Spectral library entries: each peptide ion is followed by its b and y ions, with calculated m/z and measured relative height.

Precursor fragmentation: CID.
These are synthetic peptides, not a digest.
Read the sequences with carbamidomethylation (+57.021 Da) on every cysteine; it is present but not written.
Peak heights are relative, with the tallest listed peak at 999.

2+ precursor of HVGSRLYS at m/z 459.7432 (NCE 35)
peak(237.135, 433) [b2]
peak(269.113, 22) [y2]
peak(407.222, 200) [b7 2+]
peak(625.330, 22) [y5]
peak(650.373, 11) [b6]
peak(682.352, 999) [y6]
peak(781.420, 211) [y7]

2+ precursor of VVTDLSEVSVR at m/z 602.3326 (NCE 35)
peak(175.119, 20) [y1]
peak(199.144, 130) [b2]
peak(274.187, 110) [y2]
peak(300.192, 50) [b3]
peak(361.219, 350) [y3]
peak(395.227, 10) [y7 2+]
peak(415.219, 60) [b4]
peak(452.740, 20) [y8 2+]
peak(460.288, 230) [y4]
peak(503.264, 300) [y9 2+]
peak(528.303, 350) [b5]
peak(552.798, 80) [y10 2+]
peak(589.330, 190) [y5]
peak(615.335, 50) [b6]
peak(676.362, 729) [y6]
peak(744.377, 120) [b7]
peak(789.446, 180) [y7]
peak(843.446, 230) [b8]
peak(904.473, 180) [y8]
peak(930.478, 70) [b9]
peak(1005.521, 999) [y9]
peak(1029.546, 20) [b10]
peak(1104.589, 20) [y10]

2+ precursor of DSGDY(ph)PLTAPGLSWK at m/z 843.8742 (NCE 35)
peak(333.192, 30) [y2]
peak(375.115, 40) [b4]
peak(420.224, 90) [y3]
peak(486.779, 40) [y9 2+]
peak(533.308, 10) [y4]
peak(535.306, 10) [y10 2+]
peak(590.330, 20) [y5]
peak(618.144, 330) [b5]
peak(656.820, 110) [y11 2+]
peak(687.382, 999) [y6]
peak(714.334, 60) [y12 2+]
peak(715.197, 60) [b6]
peak(742.845, 170) [y13 2+]
peak(758.420, 500) [y7]
peak(786.361, 90) [y14 2+]
peak(828.281, 200) [b7]
peak(859.467, 160) [y8]
peak(929.329, 220) [b8]
peak(972.551, 60) [y9]
peak(1000.366, 480) [b9]
peak(1069.604, 729) [y10]
peak(1097.419, 20) [b10]
peak(1154.440, 20) [b11]
peak(1267.524, 110) [b12]
peak(1312.634, 70) [y11]
peak(1354.556, 30) [b13]
peak(1484.682, 10) [y13]
peak(1540.636, 40) [b14]

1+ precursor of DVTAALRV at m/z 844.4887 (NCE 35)
peak(387.187, 30) [b4]
peak(458.225, 110) [b5]
peak(529.346, 20) [y5]
peak(571.309, 40) [b6]
peak(630.393, 170) [y6]
peak(727.410, 200) [b7]
peak(729.462, 999) [y7]

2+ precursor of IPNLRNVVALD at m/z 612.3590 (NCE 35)
peak(211.144, 10) [b2]
peak(247.129, 90) [y2]
peak(318.166, 50) [y3]
peak(325.187, 20) [b3]
peak(404.245, 20) [b7 2+]
peak(417.234, 40) [y4]
peak(438.271, 20) [b4]
peak(453.780, 70) [b8 2+]
peak(489.298, 999) [b9 2+]
peak(507.291, 20) [y9 2+]
peak(516.303, 20) [y5]
peak(545.840, 480) [b10 2+]
peak(555.817, 270) [y10 2+]
peak(594.372, 110) [b5]
peak(630.346, 20) [y6]
peak(708.415, 30) [b6]
peak(786.447, 40) [y7]
peak(807.484, 150) [b7]
peak(899.531, 20) [y8]
peak(906.552, 360) [b8]
peak(977.589, 410) [b9]
peak(1013.574, 40) [y9]
peak(1110.627, 20) [y10]

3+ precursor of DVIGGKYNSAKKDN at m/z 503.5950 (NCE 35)
peak(188.595, 30) [y3 2+]
peak(215.103, 232) [b2]
peak(328.187, 50) [b3]
peak(376.183, 20) [y3]
peak(385.208, 10) [b4]
peak(388.698, 10) [y7 2+]
peak(467.735, 30) [b9 2+]
peak(470.230, 40) [y8 2+]
peak(534.278, 40) [y9 2+]
peak(562.788, 91) [y10 2+]
peak(575.315, 20) [y5]
peak(591.299, 827) [y11 2+]
peak(631.349, 30) [b12 2+]
peak(647.841, 999) [y12 2+]
peak(662.347, 10) [y6]
peak(688.862, 40) [b13 2+]

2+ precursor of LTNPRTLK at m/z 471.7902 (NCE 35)
peak(147.113, 80) [y1]
peak(215.139, 260) [b2]
peak(260.197, 30) [y2]
peak(307.703, 60) [y5 2+]
peak(329.182, 50) [b3]
peak(342.195, 40) [b6 2+]
peak(361.245, 40) [y3]
peak(364.724, 999) [y6 2+]
peak(398.737, 50) [b7 2+]
peak(415.248, 759) [y7 2+]
peak(426.235, 20) [b4]
peak(517.346, 40) [y4]
peak(582.336, 110) [b5]
peak(614.398, 949) [y5]
peak(683.383, 60) [b6]
peak(728.441, 799) [y6]
peak(796.468, 470) [b7]
peak(829.489, 120) [y7]

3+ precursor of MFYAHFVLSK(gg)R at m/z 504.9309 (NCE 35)
peak(175.119, 10) [y1]
peak(252.648, 20) [y3 2+]
peak(279.116, 70) [b2]
peak(309.190, 10) [y4 2+]
peak(399.176, 20) [b6 2+]
peak(417.257, 20) [y2]
peak(432.259, 10) [y6 2+]
peak(442.180, 10) [b3]
peak(448.710, 50) [b7 2+]
peak(536.307, 60) [y8 2+]
peak(617.838, 999) [y9 2+]
peak(650.276, 10) [b5]
peak(691.372, 340) [y10 2+]
peak(716.441, 30) [y5]
peak(863.510, 20) [y6]
peak(896.412, 10) [b7]

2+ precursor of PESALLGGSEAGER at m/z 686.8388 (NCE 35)
peak(227.103, 70) [b2]
peak(314.135, 60) [b3]
peak(361.183, 30) [y3]
peak(385.172, 70) [b4]
peak(432.220, 60) [y4]
peak(498.256, 140) [b5]
peak(561.263, 40) [y5]
peak(611.340, 270) [b6]
peak(648.295, 70) [y6]
peak(668.361, 90) [b7]
peak(705.316, 220) [y7]
peak(725.383, 20) [b8]
peak(762.338, 999) [y8]
peak(812.415, 20) [b9]
peak(875.422, 500) [y9]
peak(941.457, 30) [b10]
peak(988.506, 140) [y10]
peak(1012.495, 20) [b11]
peak(1059.543, 40) [y11]
peak(1146.575, 160) [y12]
peak(1198.559, 20) [b13]